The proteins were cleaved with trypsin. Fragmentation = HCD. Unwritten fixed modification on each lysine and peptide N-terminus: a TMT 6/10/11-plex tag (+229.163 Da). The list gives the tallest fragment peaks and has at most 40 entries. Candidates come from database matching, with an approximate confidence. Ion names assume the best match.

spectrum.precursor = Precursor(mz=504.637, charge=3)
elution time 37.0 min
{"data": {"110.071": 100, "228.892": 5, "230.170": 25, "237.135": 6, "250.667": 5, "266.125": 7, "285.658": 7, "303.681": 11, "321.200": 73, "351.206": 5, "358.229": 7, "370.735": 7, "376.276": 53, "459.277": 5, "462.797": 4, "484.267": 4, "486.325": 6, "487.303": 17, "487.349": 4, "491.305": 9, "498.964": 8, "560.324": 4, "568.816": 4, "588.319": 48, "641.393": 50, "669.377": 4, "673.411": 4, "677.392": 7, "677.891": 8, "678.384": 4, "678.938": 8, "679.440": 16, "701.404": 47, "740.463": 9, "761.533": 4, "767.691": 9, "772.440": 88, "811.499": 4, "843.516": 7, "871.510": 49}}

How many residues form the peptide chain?
Its length is 9 residues.

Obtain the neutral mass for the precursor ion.
Subtract 1.00728 from the m/z and multiply the result by 3: 1510.889 Da.

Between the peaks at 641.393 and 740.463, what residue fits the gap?
Here the gap is 99.070, a match for valine (V) with its residue mass of 99.068.

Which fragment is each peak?
376.28 (y(1) +K); 641.39 (y(3) +HQ); 321.20 (y(3)++); 740.46 (y(4) +V); 370.74 (y(4)++); 811.50 (y(5) +A); 462.80 (y(6)++ +I); 358.23 (b(1) +Q); 459.28 (b(2) +T); 588.32 (b(3) +E); 701.40 (b(4) +I); 772.44 (b(5) +A); 871.51 (b(6) +V); 568.82 (b(8)++ +HQ); 486.33 (y(2)-H2O); 487.30 (y(2)-NH3); 560.32 (a(3)); 673.41 (a(4)); 843.52 (a(6)); 498.96 (precursor-NH3+++); 237.14 (internal VH); 266.13 (internal HQ); 110.07 (imm. H); 230.17 (tag ion)

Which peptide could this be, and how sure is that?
{"QTEIAVHQK": 0.99}